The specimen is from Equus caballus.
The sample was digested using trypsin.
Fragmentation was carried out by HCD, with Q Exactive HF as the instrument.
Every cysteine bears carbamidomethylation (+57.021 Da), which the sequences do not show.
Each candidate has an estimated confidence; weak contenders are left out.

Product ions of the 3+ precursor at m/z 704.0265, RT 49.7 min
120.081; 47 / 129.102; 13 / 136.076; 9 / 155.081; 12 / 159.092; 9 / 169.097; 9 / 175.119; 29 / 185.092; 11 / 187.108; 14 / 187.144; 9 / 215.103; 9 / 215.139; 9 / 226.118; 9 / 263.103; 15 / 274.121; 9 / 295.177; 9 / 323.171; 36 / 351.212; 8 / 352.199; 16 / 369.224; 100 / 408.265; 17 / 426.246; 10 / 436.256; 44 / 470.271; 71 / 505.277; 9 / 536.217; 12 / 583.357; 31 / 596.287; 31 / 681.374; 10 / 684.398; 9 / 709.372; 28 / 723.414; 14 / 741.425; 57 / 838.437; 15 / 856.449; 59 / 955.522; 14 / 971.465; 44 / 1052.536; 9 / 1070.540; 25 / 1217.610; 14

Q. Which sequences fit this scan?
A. (ac)-AAPGPALCLFDVDGTLTPPR
Match confidence: 99%

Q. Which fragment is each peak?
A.
immonium F	120.081
int. PG	155.081
int. AP	169.097
y1	175.119
b2	185.092
int. DV-CO	187.108
int. TL-CO	187.144
int. DV	215.103
int. TL	215.139
int. APG	226.118
int. FD	263.103
int. LC	274.121
int. APGP	323.171
y3-H2O	351.212
y3-NH3	352.199
y3	369.224
int. PGPAL	436.256
y4	470.271
int. CLFD	536.217
y5	583.357
int. PGPALC	596.287
y6	684.398
y7-H2O	723.414
y7	741.425
y8-H2O	838.437
y8	856.449
y9	955.522
y10-H2O	1052.536
y10	1070.540
y11	1217.610

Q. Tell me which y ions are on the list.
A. y1, y3, y4, y5, y6, y7, y8, y9, y10 and y11.

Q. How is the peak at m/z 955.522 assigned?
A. The peak at m/z 955.522 comes from y9, that is, the last 9 residues (VDGTLTPPR), charge 1+.

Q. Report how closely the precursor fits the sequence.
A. The error is +0.6 ppm relative to the theoretical m/z of 704.0261.

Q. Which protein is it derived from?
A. Phosphomannomutase (PMM2, A0A9L0S2J6), residues 2 to 21.